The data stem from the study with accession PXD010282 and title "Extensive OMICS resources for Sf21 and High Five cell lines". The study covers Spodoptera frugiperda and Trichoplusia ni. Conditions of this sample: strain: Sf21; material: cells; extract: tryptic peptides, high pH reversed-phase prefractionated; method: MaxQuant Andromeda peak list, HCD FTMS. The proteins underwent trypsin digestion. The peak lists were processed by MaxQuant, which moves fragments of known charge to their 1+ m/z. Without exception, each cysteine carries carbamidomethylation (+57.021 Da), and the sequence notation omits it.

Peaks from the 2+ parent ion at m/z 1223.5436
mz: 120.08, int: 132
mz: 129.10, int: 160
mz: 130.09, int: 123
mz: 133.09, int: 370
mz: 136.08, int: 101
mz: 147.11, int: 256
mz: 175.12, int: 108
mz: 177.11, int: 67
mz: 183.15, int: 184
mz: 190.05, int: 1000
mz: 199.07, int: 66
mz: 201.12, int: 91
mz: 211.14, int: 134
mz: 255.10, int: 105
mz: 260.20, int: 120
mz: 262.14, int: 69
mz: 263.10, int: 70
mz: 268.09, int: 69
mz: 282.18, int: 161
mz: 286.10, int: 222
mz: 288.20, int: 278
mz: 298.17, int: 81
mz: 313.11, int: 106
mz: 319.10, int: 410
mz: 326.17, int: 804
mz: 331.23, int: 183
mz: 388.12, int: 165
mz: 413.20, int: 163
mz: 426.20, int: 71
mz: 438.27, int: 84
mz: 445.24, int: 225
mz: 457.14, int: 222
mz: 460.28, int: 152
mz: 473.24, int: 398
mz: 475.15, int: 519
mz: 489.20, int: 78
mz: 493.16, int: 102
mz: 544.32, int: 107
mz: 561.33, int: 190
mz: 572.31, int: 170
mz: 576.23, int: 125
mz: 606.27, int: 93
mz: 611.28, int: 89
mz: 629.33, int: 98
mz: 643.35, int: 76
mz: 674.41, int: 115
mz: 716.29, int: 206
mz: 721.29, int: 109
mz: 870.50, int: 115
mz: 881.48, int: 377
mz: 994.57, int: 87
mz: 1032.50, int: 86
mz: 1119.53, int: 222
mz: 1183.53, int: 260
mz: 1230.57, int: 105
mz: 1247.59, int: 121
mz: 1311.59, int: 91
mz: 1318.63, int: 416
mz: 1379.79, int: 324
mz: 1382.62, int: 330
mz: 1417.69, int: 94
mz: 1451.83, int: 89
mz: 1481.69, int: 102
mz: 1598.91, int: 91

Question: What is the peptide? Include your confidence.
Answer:
- [+42.0106]-M[+15.9949]ESSPLDFVAQSCM[+15.9949]DLTEAIK (secure, 99%)

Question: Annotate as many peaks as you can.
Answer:
| m/z | ion |
|---|---|
| 190.05 | b1 |
| 326.17 | int. PLD |
| 475.15 | b4-H2O |
| 1318.63 | y12-CH4SO |
| 319.10 | b2 |
| 473.24 | int. PLDF |
| 1382.62 | y12 |
| 1183.53 | y10 |
| 147.11 | y1 |
| 1119.53 | y10-CH4SO |
| 561.33 | y5 |
| 331.23 | y3 |
| 572.31 | int. PLDFV |
| 388.12 | b3-H2O |
| 413.20 | int. SPLD |
| 129.10 | y1-H2O |
| 460.28 | y4 |
| 120.08 | imm(F) |
| 130.09 | y1-NH3 |
| 1247.59 | y11-CH4SO |
| 260.20 | y2 |
| 674.41 | y6 |
| 255.10 | b2-CH4SO |
| 493.16 | b4 |
| 1481.69 | y13 |
| 1417.69 | y13-CH4SO |
| 1311.59 | y11 |
| 1032.50 | y9-CH4SO |
| 298.17 | int. SPL |

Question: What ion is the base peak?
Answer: That peak, m/z 190.05, is b1: the first residue (M), charge 1+.

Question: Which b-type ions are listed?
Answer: b1, b2 and b4.

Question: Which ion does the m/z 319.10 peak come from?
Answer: The peak at m/z 319.10 belongs to b2, i.e. the first 2 residues (ME), charge 1+.